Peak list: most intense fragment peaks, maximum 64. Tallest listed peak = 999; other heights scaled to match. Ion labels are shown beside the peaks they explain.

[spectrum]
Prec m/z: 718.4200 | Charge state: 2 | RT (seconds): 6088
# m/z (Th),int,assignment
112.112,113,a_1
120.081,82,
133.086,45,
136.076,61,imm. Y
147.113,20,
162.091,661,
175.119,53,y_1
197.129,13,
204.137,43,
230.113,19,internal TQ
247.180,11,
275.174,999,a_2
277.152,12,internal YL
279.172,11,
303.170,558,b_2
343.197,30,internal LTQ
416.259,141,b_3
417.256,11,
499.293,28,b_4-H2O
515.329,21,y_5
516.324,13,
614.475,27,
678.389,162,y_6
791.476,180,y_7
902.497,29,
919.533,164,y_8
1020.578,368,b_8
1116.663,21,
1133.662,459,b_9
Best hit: (+26)-IYLTQLYVLGAR
Certainty: more likely than not, 75%

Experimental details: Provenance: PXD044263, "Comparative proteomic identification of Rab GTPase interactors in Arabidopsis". Origin (species): Arabidopsis thaliana. Conditions of this sample: strain: Col-0; material: roots; treatment: naphthyl acetic acid; dose: 5 µM; time: 3 days after treatment (17 days growth); medium: 0.3x Murashige and Skoog, 1% sucrose, liquid; extract: anti-GFP co-immunoprecipitation of crosslinked microsomes. The protein sample was treated with trypsin for digestion. Acquisition instrument: Q Exactive.